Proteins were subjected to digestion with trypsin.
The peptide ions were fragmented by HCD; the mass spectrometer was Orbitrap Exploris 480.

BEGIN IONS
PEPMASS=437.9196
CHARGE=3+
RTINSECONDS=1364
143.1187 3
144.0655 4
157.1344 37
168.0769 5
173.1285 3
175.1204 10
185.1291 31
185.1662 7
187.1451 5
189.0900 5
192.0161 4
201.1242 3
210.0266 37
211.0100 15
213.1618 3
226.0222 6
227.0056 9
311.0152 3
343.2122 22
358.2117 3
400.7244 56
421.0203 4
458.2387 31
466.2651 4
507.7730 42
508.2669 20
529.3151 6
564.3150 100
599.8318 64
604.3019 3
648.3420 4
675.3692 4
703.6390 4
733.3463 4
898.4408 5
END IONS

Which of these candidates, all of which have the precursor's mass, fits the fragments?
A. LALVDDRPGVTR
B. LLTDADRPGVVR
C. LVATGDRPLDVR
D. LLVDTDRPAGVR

Answer: A

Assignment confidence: confident
Matched peaks:
175.1204: y1
529.3151: y5
343.2122: y6²⁺
400.7244: y7²⁺
458.2387: y8²⁺
507.7730: y9²⁺
564.3150: y10²⁺
599.8318: y11²⁺
185.1291: b2
358.2117: y3-NH3
898.4408: y8-NH3
157.1344: a2
173.1285: int VT-CO
185.1662: int LV-CO
201.1242: int VT
213.1618: int LV